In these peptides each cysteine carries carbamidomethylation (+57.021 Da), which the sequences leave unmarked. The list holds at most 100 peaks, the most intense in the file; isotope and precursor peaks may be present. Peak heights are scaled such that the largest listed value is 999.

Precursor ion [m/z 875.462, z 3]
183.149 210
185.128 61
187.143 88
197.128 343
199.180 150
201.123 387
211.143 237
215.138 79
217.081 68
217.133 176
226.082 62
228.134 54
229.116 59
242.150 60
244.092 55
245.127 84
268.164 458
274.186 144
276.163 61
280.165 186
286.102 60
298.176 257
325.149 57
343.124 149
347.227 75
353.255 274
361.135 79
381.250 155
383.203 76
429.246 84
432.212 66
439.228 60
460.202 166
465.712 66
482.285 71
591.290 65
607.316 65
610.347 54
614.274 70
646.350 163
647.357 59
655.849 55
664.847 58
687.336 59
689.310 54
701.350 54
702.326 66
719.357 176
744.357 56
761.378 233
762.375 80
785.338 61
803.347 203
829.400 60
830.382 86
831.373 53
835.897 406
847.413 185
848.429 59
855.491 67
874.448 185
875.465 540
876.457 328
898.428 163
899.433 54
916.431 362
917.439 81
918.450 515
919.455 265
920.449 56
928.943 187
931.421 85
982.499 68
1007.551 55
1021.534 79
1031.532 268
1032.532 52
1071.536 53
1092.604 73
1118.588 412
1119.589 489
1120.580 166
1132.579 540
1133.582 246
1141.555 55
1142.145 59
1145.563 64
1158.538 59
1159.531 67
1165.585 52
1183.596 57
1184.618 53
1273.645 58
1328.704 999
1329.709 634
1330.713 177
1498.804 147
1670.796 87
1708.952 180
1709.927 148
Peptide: DTSGVTAGGGIPLGLPVTLAQQEDSLK
Probability: 99%
Share of listed intensity explained: 54%
Bond coverage: 16 of 26
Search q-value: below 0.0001
Protein: Uncharacterized protein (PHATRDRAFT_48972, B7G927)
Residues: 286-312
Taxon: Phaeodactylum tricornutum
Stretches of unproven order: D1-T2, S3-G4, T6-G8, P12-L13, P16-V17, E23-D24, S25-K27
Assigned peaks: b(2) at 217.081; int GGI at 228.134; int GIP at 268.164; int PVT-H2O at 280.165; b(3)-H2O at 286.102; int PVT at 298.176; b(4)-H2O at 343.124; y(3) at 347.227; b(4) at 361.135; int GIPL at 381.250; b(5) at 460.202; y(5) at 591.290; y(11)-H2O(2+) at 607.316; b(7)-H2O at 614.274; y(12)-H2O(2+) at 655.849; y(12)(2+) at 664.847; b(8) at 689.310; y(6)-H2O at 701.350; y(6)-NH3 at 702.326; y(6) at 719.357; b(10)-H2O at 785.338; b(10) at 803.347; y(7)-H2O at 829.400; y(7)-NH3 at 830.382; y(7) at 847.413; precursor(3+) at 875.465; b(11)-H2O at 898.428; b(11)-H2O isotope at 899.433; b(11) at 916.431; b(11) isotope at 917.439; y(8) at 918.450; y(8) isotope at 919.455; y(9) at 1031.532; y(9) isotope at 1032.532; y(10) at 1132.579; y(10) isotope at 1133.582; b(14)-H2O at 1165.585; b(14) at 1183.596; y(12) at 1328.704; y(12) isotope at 1329.709; y(12) 2nd isotope at 1330.713; y(14) at 1498.804; y(16) at 1708.952

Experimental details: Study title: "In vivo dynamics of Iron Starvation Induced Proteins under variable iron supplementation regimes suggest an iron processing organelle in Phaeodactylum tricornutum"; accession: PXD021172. The sample derives from Phaeodactylum tricornutum. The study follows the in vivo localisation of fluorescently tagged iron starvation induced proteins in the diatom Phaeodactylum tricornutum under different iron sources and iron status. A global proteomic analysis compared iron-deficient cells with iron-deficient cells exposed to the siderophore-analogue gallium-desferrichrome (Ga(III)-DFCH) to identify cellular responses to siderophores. Sample details: material: cells. Digestion was done with trypsin. Instrument = Q Exactive Plus.